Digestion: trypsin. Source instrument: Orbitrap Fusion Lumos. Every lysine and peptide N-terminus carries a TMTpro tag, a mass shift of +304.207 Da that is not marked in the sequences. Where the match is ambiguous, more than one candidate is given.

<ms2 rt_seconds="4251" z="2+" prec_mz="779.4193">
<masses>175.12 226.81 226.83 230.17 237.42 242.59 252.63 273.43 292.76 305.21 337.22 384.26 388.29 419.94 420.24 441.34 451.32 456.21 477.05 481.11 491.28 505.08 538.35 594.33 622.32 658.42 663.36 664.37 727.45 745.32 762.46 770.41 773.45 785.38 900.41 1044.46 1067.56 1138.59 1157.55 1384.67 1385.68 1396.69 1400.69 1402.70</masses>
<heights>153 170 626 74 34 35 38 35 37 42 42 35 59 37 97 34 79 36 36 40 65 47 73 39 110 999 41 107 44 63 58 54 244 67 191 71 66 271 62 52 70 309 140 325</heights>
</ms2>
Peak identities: y6 (658.42), y10 (1138.59), y7 (773.45), b5 (900.41), y1 (175.12), b3 (622.32), b1 (420.24), b7 (1044.46), b4 (785.38), y9 (1067.56), b2 (491.28), b8 (1157.55), precursor-H2O^2 (770.41), cleaved tag (305.21), a3 (594.33), y3-NH3 (384.26)
First choice: DAMYN(deam)GSLLIR [near certain]
Molecular formula: C62[13C]7H113N15[15N]2O21S; Error: +3.0 ppm; Explained intensity: 48%; Cleavages seen: 8 of 10; Neutral mass: 1556.824 Da; Order taken from the database: G6-S7